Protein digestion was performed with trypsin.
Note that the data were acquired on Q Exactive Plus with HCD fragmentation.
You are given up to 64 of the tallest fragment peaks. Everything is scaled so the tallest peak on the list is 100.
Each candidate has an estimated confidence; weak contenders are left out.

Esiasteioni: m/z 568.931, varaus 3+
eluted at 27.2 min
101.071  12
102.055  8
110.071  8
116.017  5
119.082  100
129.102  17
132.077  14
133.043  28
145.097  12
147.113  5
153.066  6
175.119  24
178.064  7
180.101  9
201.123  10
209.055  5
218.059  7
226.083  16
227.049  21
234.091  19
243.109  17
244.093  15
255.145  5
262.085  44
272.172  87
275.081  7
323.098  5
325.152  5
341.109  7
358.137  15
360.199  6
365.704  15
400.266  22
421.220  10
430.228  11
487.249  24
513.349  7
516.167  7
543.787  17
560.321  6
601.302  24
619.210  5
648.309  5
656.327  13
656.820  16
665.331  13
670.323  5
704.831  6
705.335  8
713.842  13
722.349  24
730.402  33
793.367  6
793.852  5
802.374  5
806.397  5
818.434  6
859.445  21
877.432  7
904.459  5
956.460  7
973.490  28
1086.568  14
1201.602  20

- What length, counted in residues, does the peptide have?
  A total of 14 residues.

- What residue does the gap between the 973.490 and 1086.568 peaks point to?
  Spacing 113.078 -> leucine or isoleucine (L/I), residue mass 113.084.

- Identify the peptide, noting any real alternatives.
  1. TC[Carbamidomethyl]NQDLNEC[Carbamidomethyl]GLKPR | firm, 99%

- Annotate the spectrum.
  272.172 [y2], 262.085 [b2], 730.402 [y6], 973.490 [y8], 133.043 [imm(C(cam))], 487.249 [y8^2+], 722.349 [y12^2+], 175.119 [y1], 601.302 [y10^2+], 400.266 [y3], 859.445 [y7], 1201.602 [y10], 234.091 [a2], 243.109 [internal-NQ], 543.787 [y9^2+], 656.820 [y11-NH3^2+], 358.137 [internal-NQD], 244.093 [internal-QD], 365.704 [y6^2+], 1086.568 [y9], 713.842 [y12-NH3^2+], 665.331 [y11^2+], 656.327 [y11-H2O^2+], 101.071 [imm(Q)], 430.228 [y7^2+], 421.220 [y7-H2O^2+], 102.055 [imm(E)], 513.349 [y4], 956.460 [y8-NH3], 218.059 [internal-C[Carbamidomethyl]G], 275.081 [internal-C[Carbamidomethyl]N], 793.367 [y13-H2O^2+], 255.145 [y2-NH3], 793.852 [y13-NH3^2+], 802.374 [y13^2+], 619.210 [b5]

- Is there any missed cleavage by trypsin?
  No site was missed.

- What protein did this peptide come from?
  Nephronectin (NPNT, Q6UXI9), residues 85 to 98.

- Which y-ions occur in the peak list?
  y1, y2, y3, y4, y6, y7, y8, y9, y10, y11, y12 and y13.